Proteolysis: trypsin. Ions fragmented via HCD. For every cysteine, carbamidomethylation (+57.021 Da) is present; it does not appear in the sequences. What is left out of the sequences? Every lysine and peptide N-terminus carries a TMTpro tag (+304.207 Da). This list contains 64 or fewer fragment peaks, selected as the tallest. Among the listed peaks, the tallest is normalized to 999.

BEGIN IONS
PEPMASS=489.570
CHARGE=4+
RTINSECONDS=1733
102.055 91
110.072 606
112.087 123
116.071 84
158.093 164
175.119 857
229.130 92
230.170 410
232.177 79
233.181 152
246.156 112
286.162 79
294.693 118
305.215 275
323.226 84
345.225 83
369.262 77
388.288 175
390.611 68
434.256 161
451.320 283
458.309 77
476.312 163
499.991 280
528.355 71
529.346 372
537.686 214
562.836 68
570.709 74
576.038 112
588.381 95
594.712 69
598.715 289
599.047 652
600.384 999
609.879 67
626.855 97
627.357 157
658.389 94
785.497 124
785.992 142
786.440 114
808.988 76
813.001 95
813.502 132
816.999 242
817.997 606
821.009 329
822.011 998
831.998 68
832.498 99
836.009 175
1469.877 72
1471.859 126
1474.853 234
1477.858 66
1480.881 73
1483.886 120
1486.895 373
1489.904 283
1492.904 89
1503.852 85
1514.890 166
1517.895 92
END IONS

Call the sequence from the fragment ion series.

Neutral precursor mass: 1954.251 Da, from m/z 489.570 at charge 4+.

y series, reading in from the C-terminus, initial value water plus a proton (19.018):
y1 175.119: +156.101 = R
y2 246.156: +71.037 = A
y3 345.225: +99.069 = V
y4 458.309: +113.084 = L/I
y5 529.346: +71.037 = A
y6 658.389: +129.043 = E
The whole peptide (MH+) lies 1296.87 above the last y ion, matching an open gap

Reading, N- to C-terminus: (1296.87 Da)EALVAR (unresolved stretches are given as masses). Each L may be isoleucine.

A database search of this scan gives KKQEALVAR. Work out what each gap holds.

The gap of 1296.87 is (tmtpro)-K(tmtpro)K(tmtpro)Q, calculated 1296.870.
Calculated mass 1954.251 Da; observed 1954.251 Da.

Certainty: 99%
Assignments:
* 102.06 = Imm-E
* 112.09 = Imm-R-NH3
* 158.09 = y1-NH3
* 175.12 = y1
* 229.13 = y2-NH3
* 246.16 = y2
* 305.22 = cleaved tag
* 345.23 = y3
* 369.26 = b1^2
* 390.61 = b2^3
* 458.31 = y4
* 476.31 = b4^3
* 499.99 = b5^3
* 529.35 = y5
* 537.69 = b6^3
* 570.71 = b7^3
* 609.88 = y8^2
* 658.39 = y6